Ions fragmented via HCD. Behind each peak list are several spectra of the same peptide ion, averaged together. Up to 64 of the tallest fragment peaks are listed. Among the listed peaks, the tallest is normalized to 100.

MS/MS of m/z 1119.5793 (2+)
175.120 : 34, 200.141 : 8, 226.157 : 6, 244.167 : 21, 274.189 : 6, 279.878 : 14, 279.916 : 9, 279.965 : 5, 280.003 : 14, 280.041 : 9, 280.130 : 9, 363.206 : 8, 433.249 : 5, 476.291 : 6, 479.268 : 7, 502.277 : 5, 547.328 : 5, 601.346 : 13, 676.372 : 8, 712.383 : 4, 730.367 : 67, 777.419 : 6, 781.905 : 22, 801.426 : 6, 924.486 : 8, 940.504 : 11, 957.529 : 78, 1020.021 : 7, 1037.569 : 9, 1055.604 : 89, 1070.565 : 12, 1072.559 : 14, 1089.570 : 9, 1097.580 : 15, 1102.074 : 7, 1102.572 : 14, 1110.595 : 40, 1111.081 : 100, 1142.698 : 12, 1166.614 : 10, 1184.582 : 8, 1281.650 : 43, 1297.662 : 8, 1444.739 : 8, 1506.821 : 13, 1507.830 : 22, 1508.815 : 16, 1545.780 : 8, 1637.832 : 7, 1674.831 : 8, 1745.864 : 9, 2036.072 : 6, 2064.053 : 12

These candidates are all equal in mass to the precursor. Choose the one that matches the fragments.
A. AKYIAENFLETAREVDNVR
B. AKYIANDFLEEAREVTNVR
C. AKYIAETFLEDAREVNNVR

The answer is C. Number of matched b and y ions: 11 for A, 8 for B and 20 for C.

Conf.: confident, 99%
Peak assignments:
ion	m/z
y1	175.120
y2	274.189
y4	502.277
y5	601.346
y8	957.529
y9	1072.559
y13^2	781.905
y17^2	1020.021
b2	200.141
b3	363.206
b4	476.291
b5	547.328
b6	676.372
b7	777.419
b8	924.486
b9	1037.569
b10	1166.614
b11	1281.650
b14	1637.832
b18	2064.053
y6-H2O	712.383
y8-NH3	940.504
y10-NH3	1184.582
y11-NH3	1297.662
y12-NH3	1444.739
y13-NH3	1545.780
y14-NH3	1674.831
y15-NH3	1745.864
a18	2036.072
prec-NH3^2	1111.081